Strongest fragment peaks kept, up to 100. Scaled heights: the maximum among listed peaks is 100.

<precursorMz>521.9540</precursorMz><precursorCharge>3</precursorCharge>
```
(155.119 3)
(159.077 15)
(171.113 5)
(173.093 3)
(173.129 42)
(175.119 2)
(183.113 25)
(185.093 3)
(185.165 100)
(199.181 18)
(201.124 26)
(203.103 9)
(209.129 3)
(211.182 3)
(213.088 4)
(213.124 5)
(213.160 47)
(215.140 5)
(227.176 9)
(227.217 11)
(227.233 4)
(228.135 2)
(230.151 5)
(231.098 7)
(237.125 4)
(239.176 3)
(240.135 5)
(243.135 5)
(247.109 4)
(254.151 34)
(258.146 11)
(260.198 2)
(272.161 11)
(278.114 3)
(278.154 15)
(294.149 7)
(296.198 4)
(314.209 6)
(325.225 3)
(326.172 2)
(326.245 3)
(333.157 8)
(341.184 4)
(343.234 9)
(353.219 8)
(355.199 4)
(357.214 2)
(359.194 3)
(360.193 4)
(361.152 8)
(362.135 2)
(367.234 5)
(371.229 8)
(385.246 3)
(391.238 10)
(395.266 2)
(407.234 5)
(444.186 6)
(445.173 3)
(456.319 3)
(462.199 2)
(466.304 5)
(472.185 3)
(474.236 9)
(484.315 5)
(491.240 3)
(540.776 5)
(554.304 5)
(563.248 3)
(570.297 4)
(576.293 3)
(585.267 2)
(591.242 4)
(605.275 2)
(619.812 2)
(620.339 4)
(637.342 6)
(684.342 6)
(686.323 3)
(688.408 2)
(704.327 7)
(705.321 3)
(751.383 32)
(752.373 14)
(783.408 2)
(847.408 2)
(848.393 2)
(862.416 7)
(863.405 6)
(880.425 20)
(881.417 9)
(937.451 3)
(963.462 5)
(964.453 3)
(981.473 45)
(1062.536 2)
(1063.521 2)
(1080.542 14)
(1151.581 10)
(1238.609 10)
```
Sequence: VLLSAVTENT(-h2o)YLMK
Probability correct: 85%
Alternatives: another sequence or form (confidence 15%)
PTMs: dehydration on T10 | Matched intensity: 75% | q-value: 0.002 | Protein match: Vitellogenin 4 precursor (vtg4, A0A8M1NAN4) | Residues: 58-71 | Stretches of unproven order: V1-L2, M13-K14
Interpreted peaks:
ion	m/z
internal-SA	159.077
internal-AV	171.113
internal-LS-CO	173.129
internal-LS-H2O	183.113
a2	185.165
internal-LL-CO	199.181
internal-LS	201.124
internal-TE-CO	203.103
internal-TE-H2O	213.088
b2	213.160
internal-LL	227.176
internal-TE	231.098
internal-SAV-H2O	240.135
internal-T(-h2o)Y	247.109
internal-LSA-H2O	254.151
internal-SAV	258.146
internal-LSA	272.161
y2	278.154
internal-LLS-H2O	296.198
internal-LLS	314.209
b3	326.245
internal-SAVT	359.194
internal-T(-h2o)YL	360.193
internal-NT(-h2o)Y	361.152
internal-LSAV	371.229
internal-LLSA	385.246
y3	391.238
b4-H2O	395.266
a5	456.319
b5-H2O	466.304
internal-NT(-h2o)YL	474.236
b5	484.315
y8(2+)	491.240
y9(2+)	540.776
y4	554.304
y10(2+)	576.293
y11(2+)	619.812
y5	637.342
y6	751.383
y7-H2O	862.416
y7-NH3	863.405
y7	880.425
y8-H2O	963.462
y8-NH3	964.453
y8	981.473
y9-H2O	1062.536
y9-NH3	1063.521
y9	1080.542
y10	1151.581
y11	1238.609

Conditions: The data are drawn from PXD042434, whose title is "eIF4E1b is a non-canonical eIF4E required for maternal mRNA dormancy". The biological source of the sample is Danio rerio. The study asks how the germline-specific cap-binding protein eIF4E1b stores and represses maternal mRNAs in zebrafish. Interaction partners were identified by anti-GFP immunoprecipitation with mass spectrometry from oocytes and embryos expressing GFP-tagged eIF4E1b or eIF4E1c, with wild-type lysates as bead controls. TMT proteomics of embryo stages and proteomics of mutant gonads were also performed. Proteolysis: trypsin. Fragmentation was carried out by HCD.